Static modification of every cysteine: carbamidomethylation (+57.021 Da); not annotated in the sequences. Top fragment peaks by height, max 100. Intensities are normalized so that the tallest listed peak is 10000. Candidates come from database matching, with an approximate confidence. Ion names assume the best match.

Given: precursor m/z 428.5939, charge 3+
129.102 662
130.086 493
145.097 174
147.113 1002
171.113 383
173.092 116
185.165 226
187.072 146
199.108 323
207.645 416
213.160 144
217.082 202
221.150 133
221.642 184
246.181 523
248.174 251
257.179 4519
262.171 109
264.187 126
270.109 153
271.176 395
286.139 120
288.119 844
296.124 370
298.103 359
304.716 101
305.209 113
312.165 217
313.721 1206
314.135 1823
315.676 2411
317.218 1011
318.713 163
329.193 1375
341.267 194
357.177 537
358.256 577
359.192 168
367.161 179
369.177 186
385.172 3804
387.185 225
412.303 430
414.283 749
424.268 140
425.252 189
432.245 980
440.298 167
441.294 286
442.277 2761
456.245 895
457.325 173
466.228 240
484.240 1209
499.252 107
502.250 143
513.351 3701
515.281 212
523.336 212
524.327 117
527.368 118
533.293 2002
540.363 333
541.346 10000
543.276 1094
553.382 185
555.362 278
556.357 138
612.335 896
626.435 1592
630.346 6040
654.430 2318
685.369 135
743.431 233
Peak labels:
  129.10 y1-H2O
  130.09 y1-NH3
  145.10 a2
  147.11 y1
  171.11 int AV
  173.09 b2
  185.17 int LV-CO
  187.07 int DA
  199.11 int PT
  213.16 int LV
  217.08 int TD
  221.64 b4²⁺
  246.18 y2
  262.17 b5-H2O²⁺
  270.11 int TDA-H2O
  271.18 b5²⁺
  286.14 int DAV
  288.12 int TDA
  296.12 int PTD-H2O
  312.17 b3-NH3
  314.14 int PTD
  315.68 y6²⁺
  317.22 y3
  318.71 b6-H2O²⁺
  329.19 b3
  385.17 int PTDA
  387.19 int TDAV
  414.28 a4
  424.27 b4-H2O
  425.25 b4-NH3
  432.25 y4
  440.30 int ARLV
  442.28 b4
  484.24 int PTDAV
  513.35 a5
  515.28 y5-H2O
  523.34 b5-H2O
  533.29 y5
  541.35 b5
  612.34 y6-H2O
  626.44 a6
  630.35 y6
  654.43 b6
  743.43 y7
Candidates:
1. TARLVLPTDAVK, very strong
PTMs: none; Elemental formula: C57H102N16O17; Share of listed intensity explained: 79%; Order not fixed by the main ion series: T1-A2

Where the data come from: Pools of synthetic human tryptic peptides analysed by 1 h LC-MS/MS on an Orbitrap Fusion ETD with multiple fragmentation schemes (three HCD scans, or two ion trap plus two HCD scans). Conditions of this sample: run type: standard. Fragmentation technique: HCD. The sample consists of synthetic peptides.